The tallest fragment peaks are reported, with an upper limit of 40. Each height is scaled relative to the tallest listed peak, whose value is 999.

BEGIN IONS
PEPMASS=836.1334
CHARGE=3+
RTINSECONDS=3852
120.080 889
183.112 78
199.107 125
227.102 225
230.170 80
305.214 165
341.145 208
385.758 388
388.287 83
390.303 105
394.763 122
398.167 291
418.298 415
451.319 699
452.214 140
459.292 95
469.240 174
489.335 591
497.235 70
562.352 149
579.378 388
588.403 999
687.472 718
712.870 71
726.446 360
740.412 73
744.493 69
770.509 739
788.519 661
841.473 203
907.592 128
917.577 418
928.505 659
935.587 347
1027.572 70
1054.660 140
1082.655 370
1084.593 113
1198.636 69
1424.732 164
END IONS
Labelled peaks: 451.319: y1 +K(tmtpro); 579.378: y2 +Q; 726.446: y3 +F; 841.473: y4 +D; 928.505: y5 +S; 1027.572: y6 +V; 1084.593: y7 +G; 1198.636: y8 +N; 1424.732: y10 +PE; 712.870: y10²⁺; 418.298: b1 +(tmtpro)-I; 489.335: b2 +A; 588.403: b3 +V; 687.472: b4 +V; 788.519: b5 +T; 935.587: b6 +F; 1082.655: b7 +F; 562.352: y2-NH3; 770.509: b5-H2O; 917.577: b6-H2O; 390.303: a1; 907.592: a6; 1054.660: a7; 199.107: PE-CO internal; 227.102: PE internal; 341.145: PEN internal; 398.167: PENG internal; 497.235: PENGV internal; 120.080: immonium F; 305.214: tag ion
Proposed peptides:
  (tmtpro)-IAVVTFFPENGVSDFQK(tmtpro) (confidence 99%)
Mods: a TMTpro tag on the N-terminus and a TMTpro tag on K17
Formula: C105[13C]14H182N22[15N]4O32
Monoisotopic mass: 2505.3765 Da
Precursor error: +0.8 ppm
Explained intensity: 89%
Bonds covered: 15 of 16
Protein: Threonine synthase-like 1 (Thnsl1, Q8BH55)
Protein positions: 401-417
Protein's organism: Mus musculus
Observed mass: 2505.378 Da

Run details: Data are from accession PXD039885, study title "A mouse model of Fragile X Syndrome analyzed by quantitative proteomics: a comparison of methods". Organism of origin: Mus musculus. Proteins were cut into peptides with trypsin. Instrument and fragmentation method: Orbitrap Eclipse, HCD.